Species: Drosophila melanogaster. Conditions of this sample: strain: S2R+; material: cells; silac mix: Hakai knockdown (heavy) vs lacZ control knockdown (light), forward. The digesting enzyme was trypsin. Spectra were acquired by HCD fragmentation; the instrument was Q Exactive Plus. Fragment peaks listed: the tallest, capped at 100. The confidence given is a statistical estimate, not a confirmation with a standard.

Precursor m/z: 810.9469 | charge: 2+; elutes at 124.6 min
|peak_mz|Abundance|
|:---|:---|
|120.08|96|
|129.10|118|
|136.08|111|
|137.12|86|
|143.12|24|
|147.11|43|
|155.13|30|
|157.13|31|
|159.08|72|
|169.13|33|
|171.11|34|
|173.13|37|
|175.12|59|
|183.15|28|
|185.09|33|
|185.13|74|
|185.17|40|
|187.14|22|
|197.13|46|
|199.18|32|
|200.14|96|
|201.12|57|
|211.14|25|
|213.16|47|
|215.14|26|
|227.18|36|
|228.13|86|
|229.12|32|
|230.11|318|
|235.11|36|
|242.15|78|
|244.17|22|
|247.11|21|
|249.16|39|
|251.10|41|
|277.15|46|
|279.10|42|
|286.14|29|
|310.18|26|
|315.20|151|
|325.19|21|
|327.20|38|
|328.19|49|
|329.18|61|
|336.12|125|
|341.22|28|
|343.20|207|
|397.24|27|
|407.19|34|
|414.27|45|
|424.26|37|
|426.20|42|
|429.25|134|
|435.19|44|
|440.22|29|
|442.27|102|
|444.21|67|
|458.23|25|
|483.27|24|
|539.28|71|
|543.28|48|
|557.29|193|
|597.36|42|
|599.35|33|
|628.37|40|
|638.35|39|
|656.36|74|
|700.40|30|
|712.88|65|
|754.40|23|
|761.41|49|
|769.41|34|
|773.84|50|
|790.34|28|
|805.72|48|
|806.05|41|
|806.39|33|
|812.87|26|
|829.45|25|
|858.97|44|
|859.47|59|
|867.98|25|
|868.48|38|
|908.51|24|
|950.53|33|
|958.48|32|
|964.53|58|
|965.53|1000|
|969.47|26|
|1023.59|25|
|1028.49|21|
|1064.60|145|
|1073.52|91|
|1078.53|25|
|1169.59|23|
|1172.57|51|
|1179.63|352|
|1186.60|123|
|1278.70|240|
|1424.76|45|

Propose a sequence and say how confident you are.
- TGAIVDVPVGDELLGR(+10) (confidence 99%)

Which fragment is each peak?
143.12: int(LG-CO)
159.08: b(2)
169.13: int(VP-CO)
171.11: int(LG)
185.13: y(1)
185.17: int(IV-CO)
197.13: int(VP)
199.18: int(LL-CO)
213.16: int(IV)
227.18: int(LL)
230.11: b(3)
242.15: y(2)
315.20: a(4)
325.19: b(4)-H2O
328.19: int(IVD)
341.22: int(GAIV)
343.20: b(4)
414.27: a(5)
424.26: b(5)-H2O
442.27: b(5)
483.27: y(9)²⁺
539.28: b(6)-H2O
557.29: b(6)
597.36: y(5)
628.37: a(7)
638.35: b(7)-H2O
656.36: b(7)
769.41: y(7)
868.48: y(8)
965.53: y(9)
1064.60: y(10)
1179.63: y(11)
1278.70: y(12)

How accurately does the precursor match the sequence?
Calculated m/z 810.9452 implies an error of +2.1 ppm.

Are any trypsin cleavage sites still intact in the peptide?
None present.